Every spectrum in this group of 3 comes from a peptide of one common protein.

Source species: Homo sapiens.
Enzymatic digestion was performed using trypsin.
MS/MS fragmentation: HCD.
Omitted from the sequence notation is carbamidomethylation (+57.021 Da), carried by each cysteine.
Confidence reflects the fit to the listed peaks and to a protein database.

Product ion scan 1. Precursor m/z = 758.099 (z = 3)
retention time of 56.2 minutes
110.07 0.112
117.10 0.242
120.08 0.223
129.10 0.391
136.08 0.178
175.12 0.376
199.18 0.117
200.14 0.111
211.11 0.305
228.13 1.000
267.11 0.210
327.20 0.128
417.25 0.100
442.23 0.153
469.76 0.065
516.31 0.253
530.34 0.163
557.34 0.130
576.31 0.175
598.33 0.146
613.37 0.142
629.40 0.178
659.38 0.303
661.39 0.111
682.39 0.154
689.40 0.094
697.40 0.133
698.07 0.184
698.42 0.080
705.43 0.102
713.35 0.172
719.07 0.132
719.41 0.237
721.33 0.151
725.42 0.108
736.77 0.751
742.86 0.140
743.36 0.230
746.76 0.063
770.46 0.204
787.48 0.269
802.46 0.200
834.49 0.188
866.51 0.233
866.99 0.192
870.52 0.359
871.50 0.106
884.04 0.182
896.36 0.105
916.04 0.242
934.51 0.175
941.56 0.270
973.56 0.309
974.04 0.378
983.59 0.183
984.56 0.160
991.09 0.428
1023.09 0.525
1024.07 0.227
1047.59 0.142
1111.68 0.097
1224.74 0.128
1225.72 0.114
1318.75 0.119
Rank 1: VQVDVKMAILQIM(ox)KELNKR
Probability: 0.99
Close rivals: nothing close
Annotation:
175.12	y1
417.25	y3
530.34	y4
659.38	y5
787.48	y6
934.51	y7
1047.59	y8
802.46	y13 2+
866.51	y14 2+
916.04	y15 2+
973.56	y16 2+
1023.09	y17 2+
682.39	y17 3+
228.13	b2
327.20	b3
442.23	b4
984.56	b9
770.46	y6-NH3
870.52	y7-CH4SO
1224.74	y10-CH4SO
884.04	y15-CH4SO 2+
991.09	y17-CH4SO 2+
211.11	b2-NH3
661.39	b12-NH3 2+
200.14	a2
736.77	p-CH4SO 3+

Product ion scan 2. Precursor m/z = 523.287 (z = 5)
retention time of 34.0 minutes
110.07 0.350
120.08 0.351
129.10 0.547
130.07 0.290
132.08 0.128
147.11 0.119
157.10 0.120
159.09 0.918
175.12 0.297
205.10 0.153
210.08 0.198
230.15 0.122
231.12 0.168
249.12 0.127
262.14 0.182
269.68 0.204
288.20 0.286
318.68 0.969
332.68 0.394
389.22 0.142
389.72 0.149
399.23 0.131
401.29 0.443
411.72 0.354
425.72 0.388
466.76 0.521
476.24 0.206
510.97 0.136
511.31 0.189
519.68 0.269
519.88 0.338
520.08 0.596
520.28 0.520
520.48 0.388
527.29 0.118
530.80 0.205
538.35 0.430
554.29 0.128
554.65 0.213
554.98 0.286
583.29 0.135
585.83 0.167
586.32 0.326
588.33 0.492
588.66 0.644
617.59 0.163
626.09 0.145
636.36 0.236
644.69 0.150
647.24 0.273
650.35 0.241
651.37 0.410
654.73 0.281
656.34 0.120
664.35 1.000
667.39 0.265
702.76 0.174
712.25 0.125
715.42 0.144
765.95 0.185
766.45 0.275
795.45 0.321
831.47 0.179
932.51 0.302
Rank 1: LERQHWTMTKIQKHQEHILR
Probability: 0.99
Close rivals: nothing close
Annotation:
175.12	y1
288.20	y2
401.29	y3
538.35	y4
269.68	y4 2+
667.39	y5
795.45	y6
932.51	y7
466.76	y7 2+
530.80	y8 2+
651.37	y10 2+
715.42	y11 2+
765.95	y12 2+
510.97	y12 3+
831.47	y13 2+
554.65	y13 3+
588.33	y14 3+
650.35	y15 3+
399.23	b3
527.29	b4
664.35	b5
332.68	b5 2+
425.72	b6 2+
476.24	b7 2+
656.34	b10 2+
389.22	y6-H2O 2+
389.72	y6-NH3 2+
585.83	y9-H2O 2+
586.32	y9-NH3 2+
583.29	b9-H2O 2+
636.36	a5
519.68	p-H2O 5+
519.88	p-NH3 5+
230.15	int. TK
110.07	H immonium
159.09	W immonium
511.31	y12 3+ M+1
520.08	p-NH3 5+ M+1
520.28	p-NH3 5+ M+2
520.48	p-NH3 5+ M+3
554.98	y13 3+ M+1
588.66	y14 3+ M+1
766.45	y12 2+ M+1

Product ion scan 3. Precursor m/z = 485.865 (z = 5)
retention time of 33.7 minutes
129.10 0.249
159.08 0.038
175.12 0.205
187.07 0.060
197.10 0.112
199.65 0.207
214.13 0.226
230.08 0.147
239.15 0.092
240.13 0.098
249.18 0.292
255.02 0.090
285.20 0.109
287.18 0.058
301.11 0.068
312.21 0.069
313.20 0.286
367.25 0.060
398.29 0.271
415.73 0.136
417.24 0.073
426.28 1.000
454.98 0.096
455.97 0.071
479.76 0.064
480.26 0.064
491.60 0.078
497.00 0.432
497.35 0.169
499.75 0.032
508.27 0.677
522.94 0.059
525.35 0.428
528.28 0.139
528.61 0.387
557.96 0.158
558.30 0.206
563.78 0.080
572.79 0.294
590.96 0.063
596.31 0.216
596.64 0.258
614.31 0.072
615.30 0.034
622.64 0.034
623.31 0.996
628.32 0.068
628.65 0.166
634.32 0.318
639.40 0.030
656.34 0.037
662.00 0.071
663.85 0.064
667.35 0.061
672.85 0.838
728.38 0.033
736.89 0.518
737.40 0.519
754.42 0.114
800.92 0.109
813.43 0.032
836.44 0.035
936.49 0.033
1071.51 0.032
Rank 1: GRVLVNDAQKVTEGQQERLER
Probability: 0.99
Close rivals: nothing close
Annotation:
175.12	y1
417.24	y3
287.18	y4 2+
415.73	y6 2+
479.76	y7 2+
508.27	y8 2+
572.79	y9 2+
623.31	y10 2+
672.85	y11 2+
736.89	y12 2+
491.60	y12 3+
800.92	y13 2+
836.44	y14 2+
557.96	y14 3+
596.31	y15 3+
634.32	y16 3+
667.35	y17 3+
214.13	b2
313.20	b3
426.28	b4
525.35	b5
639.40	b6
754.42	b7
563.78	y9-H2O 2+
614.31	y10-H2O 2+
663.85	y11-H2O 2+
728.38	y12-NH3 2+
197.10	b2-NH3
737.40	b7-NH3
936.49	b9-NH3
285.20	a3
398.29	a4
497.35	a5
159.08	int. DA-CO
187.07	int. DA
230.08	int. ND
301.11	int. NDA
528.28	int. ERLE
480.26	y7 2+ M+1
558.30	y14 3+ M+1
596.64	y15 3+ M+1

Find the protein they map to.
Transcription intermediary factor 1-beta (TRIM28, Q13263).

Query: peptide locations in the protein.
VQVDVKMAILQIMKELNKR (291-309), GRVLVNDAQKVTEGQQERLER (310-330), LERQHWTMTKIQKHQEHILR (328-347).

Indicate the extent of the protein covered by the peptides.
Of the 835 residues in the protein, the peptides cover 57, or 7%.